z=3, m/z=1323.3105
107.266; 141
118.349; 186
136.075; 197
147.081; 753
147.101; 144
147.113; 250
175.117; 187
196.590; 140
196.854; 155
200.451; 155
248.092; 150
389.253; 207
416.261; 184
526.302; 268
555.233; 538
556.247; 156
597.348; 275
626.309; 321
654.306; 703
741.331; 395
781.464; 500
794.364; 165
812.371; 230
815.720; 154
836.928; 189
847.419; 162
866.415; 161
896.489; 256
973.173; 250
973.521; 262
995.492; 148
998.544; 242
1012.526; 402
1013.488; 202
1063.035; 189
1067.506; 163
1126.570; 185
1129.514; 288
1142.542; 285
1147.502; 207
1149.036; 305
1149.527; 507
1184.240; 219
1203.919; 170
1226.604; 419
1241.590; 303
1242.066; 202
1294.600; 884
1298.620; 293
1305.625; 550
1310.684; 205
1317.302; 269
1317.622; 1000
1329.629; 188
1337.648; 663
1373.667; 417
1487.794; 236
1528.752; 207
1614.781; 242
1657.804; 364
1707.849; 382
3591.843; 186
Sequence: AGTMGHVSATSFFPSKNLGAYGDGGAIFTNDDALAHTLR - probable, 90%
Modifications: none
Formula: C174H263N49O56S
Calculated mass: 3966.8959 Da
Error: +3.5 ppm
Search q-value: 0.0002
Protein match: DegT/DnrJ/EryC1/StrS aminotransferase (Celly_1620, F0RAA0)
Protein positions: 172-210
Protein's organism: Cellulophaga lytica
Neutral mass: 3966.910 Da
Peak assignments: 136.075 = Y immonium, 175.117 = y1, 389.253 = y3, 526.302 = y4, 555.233 = b6, 597.348 = y5, 626.309 = a7, 654.306 = b7, 741.331 = b8, 781.464 = y7, 794.364 = b9-H2O, 812.371 = b9, 896.489 = y8, 1129.514 = b12-H2O, 1147.502 = b12, 1149.036 = b23 2+, 1226.604 = y11, 1241.590 = b26 2+, 1294.600 = b13, 1317.302 = precursor-H2O 3+, 1317.622 = precursor-NH3 3+, 1337.648 = y26 2+, 1373.667 = y12, 1657.804 = y32 2+

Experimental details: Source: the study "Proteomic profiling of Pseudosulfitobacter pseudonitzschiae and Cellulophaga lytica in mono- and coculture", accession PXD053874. The study's record names Cellulophaga lytica and Pseudosulfitobacter pseudonitzschiae. Recorded for this sample: material: cells from agar colonies; medium: RMAR agar (1.2% agar). Protein cleavage by trypsin. Instrument: Orbitrap Exploris 480 (fragmentation by HCD).